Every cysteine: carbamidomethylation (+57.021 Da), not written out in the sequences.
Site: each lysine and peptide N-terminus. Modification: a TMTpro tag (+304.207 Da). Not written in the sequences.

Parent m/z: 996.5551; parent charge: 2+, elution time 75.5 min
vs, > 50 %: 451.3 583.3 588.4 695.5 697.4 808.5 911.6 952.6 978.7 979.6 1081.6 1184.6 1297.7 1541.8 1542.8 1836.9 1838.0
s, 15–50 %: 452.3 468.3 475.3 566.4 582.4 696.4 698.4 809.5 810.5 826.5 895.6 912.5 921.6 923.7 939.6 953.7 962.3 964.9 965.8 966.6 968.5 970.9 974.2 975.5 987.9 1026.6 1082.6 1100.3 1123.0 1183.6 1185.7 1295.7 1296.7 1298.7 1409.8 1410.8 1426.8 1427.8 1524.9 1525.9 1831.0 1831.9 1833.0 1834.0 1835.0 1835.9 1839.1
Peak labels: y1 451.3, y2 566.4, y3 697.4, y4 810.5, y5 911.6, y6 1026.6, y8 1184.6, y9 1297.7, y10 1410.8, y11 1524.9, b1 468.3, b2 582.4, b3 695.5, b4 808.5, b6 966.6, b7 1081.6, b9 1295.7, b10 1426.8, b11 1541.8, y1 isotope 452.3, y3 isotope 698.4, b4 isotope 809.5, y5 isotope 912.5, b7 isotope 1082.6, y8 isotope 1185.7, y9 isotope 1298.7, b10 isotope 1427.8, y11 isotope 1525.9
Candidates: {"YNILGTN(deam)TIMDK": "confident, 99%"}
Chemical formula: C76[13C]14H148N16[15N]4O27S; Calculated mass: 1991.0895 Da; Share of listed intensity explained: 46%; Taxon: Homo sapiens; Precursor neutral mass: 1991.096 Da; Order not fixed by the main ion series: G5-T6

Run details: Organism of origin: Homo sapiens. Recorded for this sample: material: retina (macular punch inferior to fovea); mixed in multiplex: post-mortem interval 12 h and 18 h, 7 donors; fraction: high pH fraction 30% acetonitrile. Protease: trypsin. Instrument: Orbitrap Eclipse; fragmentation: CID. Low-resolution MS/MS; allow 0.5 m/z on fragment masses.